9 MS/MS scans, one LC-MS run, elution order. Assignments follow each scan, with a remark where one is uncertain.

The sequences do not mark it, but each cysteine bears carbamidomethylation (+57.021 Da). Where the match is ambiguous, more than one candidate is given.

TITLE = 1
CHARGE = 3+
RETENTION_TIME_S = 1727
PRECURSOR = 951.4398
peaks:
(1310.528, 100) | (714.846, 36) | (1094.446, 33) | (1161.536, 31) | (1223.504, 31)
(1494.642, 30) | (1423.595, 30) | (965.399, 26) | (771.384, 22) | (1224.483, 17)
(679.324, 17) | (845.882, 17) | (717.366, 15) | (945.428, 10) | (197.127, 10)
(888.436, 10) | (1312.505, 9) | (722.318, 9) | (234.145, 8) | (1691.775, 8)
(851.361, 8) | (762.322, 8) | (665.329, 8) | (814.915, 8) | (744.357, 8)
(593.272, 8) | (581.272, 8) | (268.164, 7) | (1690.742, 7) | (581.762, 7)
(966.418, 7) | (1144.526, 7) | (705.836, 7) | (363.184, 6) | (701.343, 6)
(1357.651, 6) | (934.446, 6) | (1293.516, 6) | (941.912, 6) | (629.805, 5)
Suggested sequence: SSDKTNEKAEAPVALSEENEETEESK isolated at M+1
Reliability: very high, 99%
PTMs: none
Molecular formula: C115H187N31O53
Monoisotopic mass: 2850.2890 Da
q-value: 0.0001
Fragment assignments: 234.145 y2; 363.184 y3; 593.272 y5; 722.318 y6; 851.361 y7; 965.399 y8; 1094.446 y9; 1223.504 y10; 1310.528 y11; 1423.595 y12; 1494.642 y13; 1690.742 y15; 845.882 y15^2; 762.322 b7; 1161.536 b11; 581.272 b11^2; 629.805 b12^2; 1357.651 b13; 679.324 b13^2; 714.846 b14^2; 771.384 b15^2; 814.915 b16^2; 1293.516 y11-17; 1144.526 b11-17; 705.836 b14-18^2; 945.428 precursor-17^3; 197.127 int. PV; 268.164 int. APV

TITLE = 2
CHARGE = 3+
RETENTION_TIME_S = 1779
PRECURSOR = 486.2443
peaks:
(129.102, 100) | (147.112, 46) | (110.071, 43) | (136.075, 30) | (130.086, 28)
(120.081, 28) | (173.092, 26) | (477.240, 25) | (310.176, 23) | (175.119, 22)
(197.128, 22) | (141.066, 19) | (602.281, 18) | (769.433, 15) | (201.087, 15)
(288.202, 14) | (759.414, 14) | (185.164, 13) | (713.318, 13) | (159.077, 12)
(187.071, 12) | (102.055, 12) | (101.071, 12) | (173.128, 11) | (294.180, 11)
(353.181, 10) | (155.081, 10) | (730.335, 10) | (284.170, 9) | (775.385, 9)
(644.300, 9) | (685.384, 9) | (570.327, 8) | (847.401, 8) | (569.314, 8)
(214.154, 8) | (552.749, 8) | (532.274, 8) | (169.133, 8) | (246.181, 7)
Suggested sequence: HDDLKDCVQLGR isolated at M+1
Reliability: very low, 35%
Alternatives: SIDLENNTFFQK isolated at M+1 [very low, 10%]
Fragment assignments, assuming the first: 175.119 y1; 847.401 y7; 101.071 imm Q; 110.071 imm H

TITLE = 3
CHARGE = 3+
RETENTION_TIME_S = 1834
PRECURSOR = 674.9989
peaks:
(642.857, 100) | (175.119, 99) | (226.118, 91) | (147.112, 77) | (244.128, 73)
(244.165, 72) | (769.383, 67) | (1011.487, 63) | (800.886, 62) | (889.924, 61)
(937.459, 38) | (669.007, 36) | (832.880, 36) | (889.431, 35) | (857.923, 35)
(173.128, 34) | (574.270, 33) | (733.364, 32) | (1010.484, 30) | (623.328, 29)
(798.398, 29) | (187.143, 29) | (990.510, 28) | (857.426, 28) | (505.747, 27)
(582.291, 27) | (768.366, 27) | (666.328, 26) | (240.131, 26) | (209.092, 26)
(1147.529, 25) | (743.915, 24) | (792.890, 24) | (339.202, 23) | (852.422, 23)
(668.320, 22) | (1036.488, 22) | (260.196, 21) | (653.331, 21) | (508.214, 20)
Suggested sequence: DKLEM[Oxidation]QLHSAQEYERK isolated at M+2
Reliability: high, 90%
PTMs: oxidation on M5
Molecular formula: C85H137N25O30S
Monoisotopic mass: 2019.9684 Da
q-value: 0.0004
Fragment assignments: 147.112 y1; 852.422 y6; 1010.484 y8; 505.747 y8^2; 1147.529 y9; 574.270 y9^2; 768.366 y12^2; 832.880 y13^2; 889.431 y14^2; 244.128 b2; 1011.487 b8; 800.886 y13-64^2; 857.426 y14-64^2; 226.118 b2-18; 339.202 b3-18; 668.320 precursor-18^3; 857.923 y14-64^2 M+1

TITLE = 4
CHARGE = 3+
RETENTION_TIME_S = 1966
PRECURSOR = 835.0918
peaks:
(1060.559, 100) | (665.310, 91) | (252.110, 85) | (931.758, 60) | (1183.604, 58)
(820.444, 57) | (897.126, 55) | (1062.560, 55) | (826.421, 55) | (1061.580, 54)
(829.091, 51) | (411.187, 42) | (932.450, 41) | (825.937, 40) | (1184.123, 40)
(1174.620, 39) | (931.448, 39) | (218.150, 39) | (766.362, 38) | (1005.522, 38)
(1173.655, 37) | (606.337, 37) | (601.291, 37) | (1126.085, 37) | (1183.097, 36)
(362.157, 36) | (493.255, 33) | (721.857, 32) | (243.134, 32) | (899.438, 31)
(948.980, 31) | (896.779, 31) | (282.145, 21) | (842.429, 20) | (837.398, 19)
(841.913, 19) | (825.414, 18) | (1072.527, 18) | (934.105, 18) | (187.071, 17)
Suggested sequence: HNQIIVDHDEQITEKENQIAK isolated at M+1
Reliability: very high, 99%
PTMs: none
Molecular formula: C106H172N32O38
Monoisotopic mass: 2501.2510 Da
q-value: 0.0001
Fragment assignments: 218.150 y2; 1060.559 y9; 1173.655 y10; 841.913 y14^2; 899.438 y15^2; 948.980 y16^2; 1005.522 y17^2; 1126.085 y19^2; 1183.097 y20^2; 252.110 b2; 493.255 b4; 606.337 b5; 820.444 b7; 1072.527 b9; 601.291 b10^2; 665.310 b11^2; 721.857 b12^2; 362.157 b3-18; 829.091 precursor-17^3; 1183.604 y20^2 M+1

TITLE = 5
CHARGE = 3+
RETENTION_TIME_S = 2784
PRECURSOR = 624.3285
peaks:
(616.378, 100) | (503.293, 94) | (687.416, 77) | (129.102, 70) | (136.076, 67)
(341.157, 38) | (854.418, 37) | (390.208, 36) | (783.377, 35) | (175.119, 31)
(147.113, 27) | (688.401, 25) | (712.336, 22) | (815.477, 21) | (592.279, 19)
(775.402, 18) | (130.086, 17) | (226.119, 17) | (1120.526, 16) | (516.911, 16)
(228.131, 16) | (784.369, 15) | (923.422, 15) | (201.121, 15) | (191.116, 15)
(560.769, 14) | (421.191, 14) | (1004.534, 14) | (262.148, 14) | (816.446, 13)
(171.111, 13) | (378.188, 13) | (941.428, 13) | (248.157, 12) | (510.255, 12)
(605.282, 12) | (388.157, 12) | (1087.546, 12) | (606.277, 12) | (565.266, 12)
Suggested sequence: ALHDQFAASNQAILQSR isolated at M+1
Reliability: very high, 99%
PTMs: none
Molecular formula: C80H128N26O26
Monoisotopic mass: 1868.9493 Da
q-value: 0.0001
Fragment assignments: 175.119 y1; 262.148 y2; 390.208 y3; 503.293 y4; 616.378 y5; 687.416 y6; 815.477 y7; 565.266 b5; 712.336 b6; 783.377 b7; 854.418 b8; 592.279 b11^2; 923.422 b9-18

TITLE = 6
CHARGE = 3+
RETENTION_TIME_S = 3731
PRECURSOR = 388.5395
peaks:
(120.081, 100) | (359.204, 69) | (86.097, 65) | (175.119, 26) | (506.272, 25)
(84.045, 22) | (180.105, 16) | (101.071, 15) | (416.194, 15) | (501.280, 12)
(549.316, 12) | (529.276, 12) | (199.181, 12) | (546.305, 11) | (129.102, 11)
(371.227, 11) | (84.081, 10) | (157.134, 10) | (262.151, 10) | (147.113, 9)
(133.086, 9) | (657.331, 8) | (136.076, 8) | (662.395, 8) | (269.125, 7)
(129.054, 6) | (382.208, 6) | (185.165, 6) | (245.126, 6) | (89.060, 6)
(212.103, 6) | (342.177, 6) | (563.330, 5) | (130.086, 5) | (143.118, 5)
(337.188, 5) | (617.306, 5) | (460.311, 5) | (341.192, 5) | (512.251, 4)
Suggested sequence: FPNGLQFPSR isolated at M+1
Reliability: very high, 99%
PTMs: none
Molecular formula: C54H79N15O14
Monoisotopic mass: 1161.5931 Da
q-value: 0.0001
Fragment assignments: 175.119 y1; 262.151 y2; 359.204 y3; 180.105 y3^2; 506.272 y4; 245.126 b2; 416.194 b4; 529.276 b5; 657.331 b6; 341.192 y3-18; 342.177 y3-17; 617.306 y5-17; 512.251 b5-17; 501.280 a5; 212.103 int. PN; 269.125 int. PNG; 382.208 int. PNGL; 84.045 imm Q-17; 86.097 imm L/I; 101.071 imm Q; 120.081 imm F

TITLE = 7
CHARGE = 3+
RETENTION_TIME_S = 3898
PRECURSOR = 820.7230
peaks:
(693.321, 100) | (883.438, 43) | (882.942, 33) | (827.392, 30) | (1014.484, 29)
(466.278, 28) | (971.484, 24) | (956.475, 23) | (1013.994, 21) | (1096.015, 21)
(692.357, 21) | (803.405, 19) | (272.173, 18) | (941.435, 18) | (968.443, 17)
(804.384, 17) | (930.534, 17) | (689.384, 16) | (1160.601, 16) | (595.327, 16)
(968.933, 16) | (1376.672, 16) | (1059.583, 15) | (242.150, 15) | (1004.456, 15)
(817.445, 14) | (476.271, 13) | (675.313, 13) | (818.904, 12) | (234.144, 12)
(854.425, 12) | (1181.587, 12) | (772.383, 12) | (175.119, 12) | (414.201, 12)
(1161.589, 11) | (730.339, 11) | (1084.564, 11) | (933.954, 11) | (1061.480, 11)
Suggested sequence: NGPYDFGAAFDGDGDRNMIIGKK isolated at M+2
Reliability: low, 55%
Alternatives: N[Deamidated]GPYDFGAAFDGDGDRNMIIGKK isolated at M+1 [very low, 5%]
Fragment assignments, assuming the first: 818.904 y15^2; 854.425 y16^2; 882.942 y17^2; 956.475 y18^2; 1013.994 y19^2; 883.438 y17^2 M+1

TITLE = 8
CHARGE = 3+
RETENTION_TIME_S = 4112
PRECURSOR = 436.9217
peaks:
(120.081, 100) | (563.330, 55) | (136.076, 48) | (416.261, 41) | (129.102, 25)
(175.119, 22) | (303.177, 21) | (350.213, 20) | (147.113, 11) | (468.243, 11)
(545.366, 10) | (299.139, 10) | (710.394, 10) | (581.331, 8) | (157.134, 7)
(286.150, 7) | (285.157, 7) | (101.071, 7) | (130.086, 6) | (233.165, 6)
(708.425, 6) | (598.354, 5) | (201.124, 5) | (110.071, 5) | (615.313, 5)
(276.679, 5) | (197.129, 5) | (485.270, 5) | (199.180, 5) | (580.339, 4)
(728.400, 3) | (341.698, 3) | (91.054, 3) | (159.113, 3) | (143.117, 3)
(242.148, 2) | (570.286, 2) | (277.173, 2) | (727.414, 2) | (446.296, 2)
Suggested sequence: QLKDIFFLQR isolated at M+1
Reliability: very high, 99%
PTMs: none
Molecular formula: C62H98N16O15
Monoisotopic mass: 1306.7398 Da
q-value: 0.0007
Fragment assignments: 175.119 y1; 303.177 y2; 416.261 y3; 563.330 y4; 710.394 y5; 242.148 b2; 485.270 b4; 598.354 b5; 286.150 y2-17; 468.243 b4-17; 580.339 b5-18; 581.331 b5-17; 727.414 b6-18; 728.400 b6-17; 101.071 a1; 120.081 imm F

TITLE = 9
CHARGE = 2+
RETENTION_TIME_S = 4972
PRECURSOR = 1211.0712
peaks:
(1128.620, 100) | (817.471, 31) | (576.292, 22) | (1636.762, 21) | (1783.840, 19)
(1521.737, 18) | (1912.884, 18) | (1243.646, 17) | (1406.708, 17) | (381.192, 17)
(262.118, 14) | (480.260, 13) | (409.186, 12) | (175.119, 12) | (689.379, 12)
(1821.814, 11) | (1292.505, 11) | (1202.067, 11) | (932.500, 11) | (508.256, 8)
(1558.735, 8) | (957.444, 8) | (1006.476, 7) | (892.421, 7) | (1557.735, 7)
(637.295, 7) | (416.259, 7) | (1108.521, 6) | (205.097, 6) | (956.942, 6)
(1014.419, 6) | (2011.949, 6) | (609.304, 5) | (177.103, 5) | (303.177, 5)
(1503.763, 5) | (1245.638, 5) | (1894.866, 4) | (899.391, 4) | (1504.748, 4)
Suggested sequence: GFGFVEFDDYDPVDKICLQR isolated at M+1
Reliability: very high, 99%
PTMs: only the fixed ones
Molecular formula: C110H158N26O34S
Monoisotopic mass: 2419.1154 Da
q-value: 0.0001
Fragment assignments: 175.119 y1; 303.177 y2; 416.259 y3; 576.292 y4; 689.379 y5; 817.471 y6; 932.500 y7; 1128.620 y9; 1243.646 y10; 1406.708 y11; 1521.737 y12; 1636.762 y13; 1783.840 y14; 892.421 y14^2; 1912.884 y15; 956.942 y15^2; 2011.949 y16; 1006.476 y16^2; 1108.521 y18^2; 205.097 b2; 262.118 b3; 409.186 b4; 508.256 b5; 637.295 b6; 899.391 b8; 1014.419 b9; 1292.505 b11; 1894.866 y15-18; 177.103 a2; 381.192 a4; 480.260 a5; 609.304 a6; 957.444 y15^2 M+1

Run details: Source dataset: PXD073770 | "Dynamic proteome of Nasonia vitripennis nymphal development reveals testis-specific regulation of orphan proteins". The origin of the sample is Nasonia vitripennis. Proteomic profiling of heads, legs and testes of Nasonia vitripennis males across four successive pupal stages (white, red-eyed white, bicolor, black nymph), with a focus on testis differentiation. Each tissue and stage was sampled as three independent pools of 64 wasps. Protease used: trypsin. The instrument was Q Exactive HF.